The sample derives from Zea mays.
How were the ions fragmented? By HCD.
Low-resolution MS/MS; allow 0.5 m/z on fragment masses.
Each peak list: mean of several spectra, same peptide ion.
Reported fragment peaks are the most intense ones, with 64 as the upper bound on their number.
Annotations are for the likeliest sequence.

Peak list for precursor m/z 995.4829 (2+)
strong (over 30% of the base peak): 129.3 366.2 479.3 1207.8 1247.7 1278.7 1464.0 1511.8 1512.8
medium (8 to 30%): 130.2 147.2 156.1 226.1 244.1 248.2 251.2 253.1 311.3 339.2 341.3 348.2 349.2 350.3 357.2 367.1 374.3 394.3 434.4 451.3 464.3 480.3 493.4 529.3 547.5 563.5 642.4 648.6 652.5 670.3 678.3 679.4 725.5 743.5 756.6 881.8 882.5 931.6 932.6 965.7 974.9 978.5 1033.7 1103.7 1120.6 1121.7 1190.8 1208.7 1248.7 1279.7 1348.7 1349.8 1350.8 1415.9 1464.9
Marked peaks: 147.2 = y1 | 464.3 = y4 | 563.5 = y5 | 965.7 = y9 | 547.5 = y10²⁺ | 1190.8 = y11 | 1247.7 = y12 | 1348.7 = y13 | 1511.8 = y14 | 756.6 = y14²⁺ | 881.8 = y16²⁺ | 366.2 = b3 | 479.3 = b4 | 642.4 = b5 | 743.5 = b6 | 129.3 = y1-H2O | 348.2 = b3-H2O | 725.5 = b6-H2O | 451.3 = a4 | 367.1 = b3 isotope | 480.3 = b4 isotope | 1248.7 = y12 isotope
Rank 1: IDHIYTGPQDSSIVDAMK, probability 99%
Modified residues: none | Monoisotopic mass: 1988.9513 Da | Intensity explained: 42% | Bonds covered: 11 of 17 | Residues the ladder does not order: I1-D2, D10-I13, D15-M17